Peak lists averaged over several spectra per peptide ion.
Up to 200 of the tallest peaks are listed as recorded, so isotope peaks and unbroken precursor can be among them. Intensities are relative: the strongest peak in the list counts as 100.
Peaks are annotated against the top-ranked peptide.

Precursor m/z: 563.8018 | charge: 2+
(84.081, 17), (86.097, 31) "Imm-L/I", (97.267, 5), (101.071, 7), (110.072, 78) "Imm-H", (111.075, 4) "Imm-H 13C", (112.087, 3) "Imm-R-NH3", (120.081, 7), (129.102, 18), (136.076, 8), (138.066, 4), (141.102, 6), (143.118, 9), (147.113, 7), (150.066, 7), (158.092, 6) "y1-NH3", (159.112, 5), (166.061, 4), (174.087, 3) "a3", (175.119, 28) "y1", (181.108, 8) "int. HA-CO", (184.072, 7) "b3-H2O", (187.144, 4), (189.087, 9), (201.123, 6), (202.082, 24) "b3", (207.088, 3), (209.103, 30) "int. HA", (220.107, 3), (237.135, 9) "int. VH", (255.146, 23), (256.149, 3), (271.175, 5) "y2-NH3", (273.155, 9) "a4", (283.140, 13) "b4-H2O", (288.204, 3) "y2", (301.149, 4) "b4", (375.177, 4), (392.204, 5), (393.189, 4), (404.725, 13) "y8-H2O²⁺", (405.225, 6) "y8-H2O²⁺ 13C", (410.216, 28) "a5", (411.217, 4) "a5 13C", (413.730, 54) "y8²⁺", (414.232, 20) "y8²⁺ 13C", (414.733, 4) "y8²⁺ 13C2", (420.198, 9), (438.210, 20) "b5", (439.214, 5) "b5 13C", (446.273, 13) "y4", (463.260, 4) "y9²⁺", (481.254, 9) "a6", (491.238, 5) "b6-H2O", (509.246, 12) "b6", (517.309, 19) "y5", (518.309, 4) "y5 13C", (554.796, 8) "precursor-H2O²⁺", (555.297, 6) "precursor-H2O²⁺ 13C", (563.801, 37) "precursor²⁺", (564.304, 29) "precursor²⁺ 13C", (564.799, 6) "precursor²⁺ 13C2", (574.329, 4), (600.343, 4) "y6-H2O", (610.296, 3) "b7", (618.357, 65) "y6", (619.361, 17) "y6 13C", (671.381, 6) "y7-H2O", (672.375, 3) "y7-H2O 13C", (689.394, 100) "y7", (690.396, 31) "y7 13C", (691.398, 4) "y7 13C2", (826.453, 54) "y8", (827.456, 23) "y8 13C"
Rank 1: GGSVHATAGTLR
Match probability: 99%
Competing matches: none in contention
Theoretical neutral mass: 1125.5891 Da | Bond coverage: 8 of 11 | Protein match: Uncharacterized lipoprotein YbjP (ybjP, P75818) | Position in protein: 154-165 | Taxon: Escherichia coli | Order not shown by the fragments: G1-S3, G9-T10

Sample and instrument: The sample was taken from Escherichia coli. Dissociation method: HCD.